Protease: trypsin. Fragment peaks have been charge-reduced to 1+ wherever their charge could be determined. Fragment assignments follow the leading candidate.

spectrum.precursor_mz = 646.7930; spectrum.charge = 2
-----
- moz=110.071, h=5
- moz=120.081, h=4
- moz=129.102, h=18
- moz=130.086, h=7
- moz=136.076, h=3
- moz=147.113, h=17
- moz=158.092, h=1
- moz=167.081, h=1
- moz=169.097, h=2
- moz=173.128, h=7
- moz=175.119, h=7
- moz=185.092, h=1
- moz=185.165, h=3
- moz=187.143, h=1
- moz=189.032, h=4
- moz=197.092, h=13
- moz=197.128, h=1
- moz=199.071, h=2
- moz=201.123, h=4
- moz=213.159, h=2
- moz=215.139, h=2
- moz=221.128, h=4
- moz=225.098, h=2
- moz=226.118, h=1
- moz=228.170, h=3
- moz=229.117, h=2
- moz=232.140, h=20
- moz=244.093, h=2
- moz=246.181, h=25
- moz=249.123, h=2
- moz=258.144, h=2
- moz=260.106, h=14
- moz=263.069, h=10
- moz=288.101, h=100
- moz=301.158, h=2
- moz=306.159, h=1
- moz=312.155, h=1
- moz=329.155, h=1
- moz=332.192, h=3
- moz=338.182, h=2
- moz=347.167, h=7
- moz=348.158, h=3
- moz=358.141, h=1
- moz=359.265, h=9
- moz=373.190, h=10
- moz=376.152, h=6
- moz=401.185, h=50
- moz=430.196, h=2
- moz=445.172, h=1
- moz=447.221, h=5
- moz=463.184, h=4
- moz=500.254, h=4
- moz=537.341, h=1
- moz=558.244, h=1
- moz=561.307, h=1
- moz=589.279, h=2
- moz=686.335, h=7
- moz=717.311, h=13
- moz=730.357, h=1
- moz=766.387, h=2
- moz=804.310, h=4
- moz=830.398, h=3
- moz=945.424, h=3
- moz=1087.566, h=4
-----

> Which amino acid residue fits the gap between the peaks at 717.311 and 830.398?
Gap 113.087: leucine or isoleucine (L/I), residue mass 113.084.

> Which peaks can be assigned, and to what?
- 175.119: y_1
- 232.140: y_2
- 347.167: y_3
- 717.311: y_7
- 830.398: y_8
- 945.424: y_9
- 201.123: b_2
- 348.158: b_3
- 463.184: b_4
- 158.092: y_1-NH3
- 329.155: y_3-H2O
- 445.172: b_4-H2O
- 173.128: a_2

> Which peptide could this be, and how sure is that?
SLM(ox)DIAPSDN(deam)GR [firm, 99%]

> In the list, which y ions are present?
y1, y2, y3, y7, y8 and y9.

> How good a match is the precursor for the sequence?
A theoretical m/z of 646.7930 puts the error at 0.0 ppm.

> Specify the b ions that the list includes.
b2, b3 and b4.

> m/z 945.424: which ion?
The annotation at m/z 945.424 is y_9, which stands for the last 9 residues (DIAPSDNGR), charge 1+.